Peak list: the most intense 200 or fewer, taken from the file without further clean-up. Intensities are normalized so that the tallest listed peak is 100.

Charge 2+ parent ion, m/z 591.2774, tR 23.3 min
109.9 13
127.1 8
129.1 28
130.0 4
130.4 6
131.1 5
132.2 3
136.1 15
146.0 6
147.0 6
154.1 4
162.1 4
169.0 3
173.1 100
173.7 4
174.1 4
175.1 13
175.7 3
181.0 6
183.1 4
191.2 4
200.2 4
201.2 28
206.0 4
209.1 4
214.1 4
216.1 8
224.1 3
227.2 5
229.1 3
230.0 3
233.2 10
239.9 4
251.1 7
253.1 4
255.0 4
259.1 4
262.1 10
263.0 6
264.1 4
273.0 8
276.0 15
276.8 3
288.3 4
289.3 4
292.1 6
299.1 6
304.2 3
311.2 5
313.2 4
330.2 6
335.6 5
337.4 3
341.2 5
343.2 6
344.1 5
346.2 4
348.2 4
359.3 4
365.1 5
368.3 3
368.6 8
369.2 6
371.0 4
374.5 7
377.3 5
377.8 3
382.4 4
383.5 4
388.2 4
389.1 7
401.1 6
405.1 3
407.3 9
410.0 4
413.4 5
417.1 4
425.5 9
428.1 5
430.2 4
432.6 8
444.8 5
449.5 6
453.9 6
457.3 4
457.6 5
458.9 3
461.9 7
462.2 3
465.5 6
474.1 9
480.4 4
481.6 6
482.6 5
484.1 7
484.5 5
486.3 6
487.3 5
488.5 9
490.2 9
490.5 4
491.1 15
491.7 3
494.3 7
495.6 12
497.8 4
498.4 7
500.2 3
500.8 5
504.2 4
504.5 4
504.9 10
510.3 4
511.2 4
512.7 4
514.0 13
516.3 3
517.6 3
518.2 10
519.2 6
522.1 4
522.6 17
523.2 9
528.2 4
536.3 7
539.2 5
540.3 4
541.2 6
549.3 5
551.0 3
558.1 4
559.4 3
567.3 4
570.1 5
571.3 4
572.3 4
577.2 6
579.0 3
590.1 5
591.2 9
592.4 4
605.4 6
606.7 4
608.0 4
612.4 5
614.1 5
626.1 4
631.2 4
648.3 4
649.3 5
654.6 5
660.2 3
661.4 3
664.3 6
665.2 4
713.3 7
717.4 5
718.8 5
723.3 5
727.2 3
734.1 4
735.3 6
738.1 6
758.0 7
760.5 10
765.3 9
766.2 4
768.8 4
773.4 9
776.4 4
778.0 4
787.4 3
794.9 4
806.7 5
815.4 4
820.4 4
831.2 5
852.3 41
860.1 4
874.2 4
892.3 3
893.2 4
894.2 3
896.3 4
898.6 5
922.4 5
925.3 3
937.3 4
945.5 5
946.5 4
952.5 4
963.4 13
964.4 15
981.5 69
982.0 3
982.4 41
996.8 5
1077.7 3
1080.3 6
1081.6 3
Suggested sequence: TVESTQEMTR, 0.99
PTMs: none
Chemical formula: C46H80N14O20S
Calculated mass: 1180.5394 Da
Share of listed intensity explained: 27%
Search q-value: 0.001
Protein match: Uncharacterized protein (CHLRE_17g744147v5, A0A2K3CS00)
Location: 654-663
Order taken from the database: T1-V2
Assignments:
| m/z | ion |
|---|---|
| 173.1 | a2+ |
| 175.1 | y1+ |
| 183.1 | b2-H2O+ |
| 201.2 | b2+ |
| 276.0 | y2+ |
| 330.2 | b3+ |
| 407.3 | y3+ |
| 417.1 | b4+ |
| 490.2 | a5+ |
| 500.2 | b5-H2O+ |
| 518.2 | b5+ |
| 536.3 | y4+ |
| 664.3 | y5+ |
| 765.3 | y6+ |
| 766.2 | y6+ iso1 |
| 852.3 | y7+ |
| 963.4 | y8-H2O+ |
| 964.4 | y8-NH3+ |
| 981.5 | y8+ |

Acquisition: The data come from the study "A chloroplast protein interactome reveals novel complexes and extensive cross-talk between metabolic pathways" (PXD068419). This one is from Chlamydomonas reinhardtii. Sample conditions: material: cells; genotype: expressing Venus-3xFLAG-tagged chloroplast protein; treatment: anti-FLAG affinity purification; medium: TP medium, air bubbling, 150 umol photons m-2 s-1 light; extract: FLAG pull-down eluate, in-gel tryptic digest. Protein digestion was performed with trypsin. For these measurements the instrument was Orbitrap Fusion Lumos. Fragment masses are of low resolution, good to about 0.5 m/z.